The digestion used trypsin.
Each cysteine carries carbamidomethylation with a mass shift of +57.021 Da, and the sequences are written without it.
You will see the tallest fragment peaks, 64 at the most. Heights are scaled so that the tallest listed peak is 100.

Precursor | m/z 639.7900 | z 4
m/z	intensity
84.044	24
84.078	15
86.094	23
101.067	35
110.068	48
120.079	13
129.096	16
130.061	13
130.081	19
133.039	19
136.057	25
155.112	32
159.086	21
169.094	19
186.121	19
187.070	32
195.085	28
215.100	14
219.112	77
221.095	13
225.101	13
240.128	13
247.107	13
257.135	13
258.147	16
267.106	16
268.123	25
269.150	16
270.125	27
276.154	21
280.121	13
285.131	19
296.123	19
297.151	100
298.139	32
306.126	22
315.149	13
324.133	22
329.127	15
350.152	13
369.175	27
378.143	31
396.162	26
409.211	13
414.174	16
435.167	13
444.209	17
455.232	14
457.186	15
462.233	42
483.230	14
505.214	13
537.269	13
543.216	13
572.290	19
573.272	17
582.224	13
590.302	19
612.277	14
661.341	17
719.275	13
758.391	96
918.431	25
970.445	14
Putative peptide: M(ox)VDALQFHEEHGEVCPAQWEK - fairly confident
Molecular formula: C111H162N30O36S2
Precursor error: +3.9 ppm
Explained intensity: 45%
Backbone bonds with an ion: 7 of 20
Observed mass: 2555.131 Da
Residues the ladder does not order: M1-V2, D3-V14, E20-K21
Assignments: imm. E-H2O at 84.044, imm. L/I at 86.094, imm. F at 120.079, a2 at 219.112, b2 at 247.107, y2-H2O at 258.147, y2 at 276.154, b3-CH4SO at 298.139, int(EHG-H2O) at 306.126, int(EHG) at 324.133, int(CPA) at 329.127, b4-CH4SO at 369.175, int(HEE-H2O) at 378.143, int(HEE) at 396.162, int(FHE) at 414.174, y3-H2O at 444.209, int(CPAQ) at 457.186, y3 at 462.233, y4-H2O at 572.290, y4-NH3 at 573.272, y4 at 590.302, int(PAQWE) at 612.277, y5 at 661.341, y6 at 758.391, y7 at 918.431